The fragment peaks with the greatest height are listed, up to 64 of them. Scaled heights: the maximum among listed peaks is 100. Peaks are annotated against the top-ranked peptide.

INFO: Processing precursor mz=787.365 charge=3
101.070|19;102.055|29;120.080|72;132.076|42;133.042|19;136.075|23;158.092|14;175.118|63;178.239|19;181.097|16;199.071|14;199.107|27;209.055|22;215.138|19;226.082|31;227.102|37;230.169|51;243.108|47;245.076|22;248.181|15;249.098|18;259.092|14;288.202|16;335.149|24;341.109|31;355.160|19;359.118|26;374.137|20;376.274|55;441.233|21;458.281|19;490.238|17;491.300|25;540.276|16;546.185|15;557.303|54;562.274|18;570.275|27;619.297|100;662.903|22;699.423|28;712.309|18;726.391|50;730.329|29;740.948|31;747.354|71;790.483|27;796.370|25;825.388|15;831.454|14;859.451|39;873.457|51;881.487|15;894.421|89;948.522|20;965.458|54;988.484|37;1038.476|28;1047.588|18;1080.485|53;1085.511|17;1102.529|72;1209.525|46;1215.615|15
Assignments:
m/z 175.118: y1
m/z 335.149: y2
m/z 562.274: y4
m/z 619.297: y5
m/z 747.354: y6
m/z 894.421: y7
m/z 965.458: y8
m/z 1080.485: y9
m/z 1209.525: y10
m/z 243.108: b2
m/z 1038.476: b9
m/z 158.092: y1-NH3
m/z 730.329: y6-NH3
m/z 226.082: b2-NH3
m/z 355.160: int QPE
m/z 441.233: int EPTI
m/z 570.275: int PTIEE
m/z 101.070: immonium Q
m/z 102.055: immonium E
m/z 120.080: immonium F
m/z 133.042: immonium C(cam)
First choice: NQPEPTIEEIEDAFQGNLC[Carbamidomethyl]R
Confidence: 99%
Modifications: carbamidomethylation on C19
Molecular formula: C99H154N28O37S
Theoretical neutral mass: 2359.0750 Da
Share of listed intensity explained: 43%
Cleavages seen: 11 of 19
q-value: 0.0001
Protein: Xanthine dehydrogenase/oxidase (XDH, Q9MYW6)
Order taken from the database: N1-Q2, P3-E9, N17-L18

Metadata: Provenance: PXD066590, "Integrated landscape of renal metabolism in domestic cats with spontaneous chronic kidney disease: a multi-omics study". The sample derives from Felis catus. The digestion used trypsin. The data come from Orbitrap Fusion Lumos.